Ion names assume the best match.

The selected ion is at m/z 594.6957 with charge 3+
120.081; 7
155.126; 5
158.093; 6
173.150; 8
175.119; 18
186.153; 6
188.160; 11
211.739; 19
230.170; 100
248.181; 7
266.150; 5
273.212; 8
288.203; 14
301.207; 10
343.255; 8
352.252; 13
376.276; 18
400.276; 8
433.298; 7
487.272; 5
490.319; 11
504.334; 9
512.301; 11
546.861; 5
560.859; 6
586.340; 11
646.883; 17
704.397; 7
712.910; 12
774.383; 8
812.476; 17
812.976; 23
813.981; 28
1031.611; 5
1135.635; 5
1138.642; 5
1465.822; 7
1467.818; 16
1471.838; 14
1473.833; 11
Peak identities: 376.276 is y1 +K[+229.1629], 490.319 is y2 +N, 301.207 is b1 +[+229.1629]-A, 400.276 is b2 +V, 560.859 is b6^2, 646.883 is b8^2 +GD, 273.212 is a1, 230.170 is tag ion
First choice: [+229.1629]-AVVK[+229.1629]LEGDNK[+229.1629] with a sodium ion in place of a proton (+21.982 Da); the site is not settled, probability 90%
Source protein: Fatty acid-binding protein, liver (Fabp1, P12710)
Protein positions: 81-90
Protein's organism: Mus musculus

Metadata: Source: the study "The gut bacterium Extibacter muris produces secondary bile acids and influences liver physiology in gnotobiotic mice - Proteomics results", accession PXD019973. Species of origin: Mus musculus. Recorded for this sample: material: liver. Proteolysis: trypsin. Instrument: Q Exactive HF.